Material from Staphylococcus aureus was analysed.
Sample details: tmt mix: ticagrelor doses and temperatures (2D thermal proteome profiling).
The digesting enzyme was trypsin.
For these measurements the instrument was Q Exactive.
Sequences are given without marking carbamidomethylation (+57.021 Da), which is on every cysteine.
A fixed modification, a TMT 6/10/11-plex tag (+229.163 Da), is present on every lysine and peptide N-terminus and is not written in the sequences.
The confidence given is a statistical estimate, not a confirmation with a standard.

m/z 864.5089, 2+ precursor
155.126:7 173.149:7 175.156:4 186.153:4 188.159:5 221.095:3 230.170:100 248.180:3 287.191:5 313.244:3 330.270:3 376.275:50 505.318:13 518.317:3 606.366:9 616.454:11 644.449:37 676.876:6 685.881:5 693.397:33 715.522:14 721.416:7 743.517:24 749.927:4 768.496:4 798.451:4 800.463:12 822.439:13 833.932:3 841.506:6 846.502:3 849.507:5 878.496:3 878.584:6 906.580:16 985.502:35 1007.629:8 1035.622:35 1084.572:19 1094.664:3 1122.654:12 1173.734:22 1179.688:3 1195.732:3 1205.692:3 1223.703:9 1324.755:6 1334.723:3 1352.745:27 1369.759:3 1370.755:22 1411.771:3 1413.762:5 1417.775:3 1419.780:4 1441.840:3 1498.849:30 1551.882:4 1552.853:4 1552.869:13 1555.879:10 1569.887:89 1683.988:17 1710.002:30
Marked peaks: 376.275 y1; 505.318 y2; 606.366 y3; 693.397 y4; 822.439 y5; 985.502 y6; 1084.572 y7; 1441.840 y8; 721.416 y8(2+); 287.191 b1; 644.449 b2; 743.517 b3; 906.580 b4; 1035.622 b5; 518.317 b5(2+); 1122.654 b6; 1223.703 b7; 1352.745 b8; 676.876 b8(2+); 1205.692 b7-H2O; 1334.723 b8-H2O; 616.454 a2; 715.522 a3; 878.584 a4; 1007.629 a5; 1094.664 a6; 1324.755 a8; 230.170 tag ion
Call: GKVYESTEK 0.99
Modified residues: only the fixed ones | Theoretical neutral mass: 1727.0074 Da | Explained intensity: 59% | Cleavages seen: 8 of 8 | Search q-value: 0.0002 | Taxon: Staphylococcus aureus | Observed mass: 1727.003 Da | Order not fixed by the main ion series: none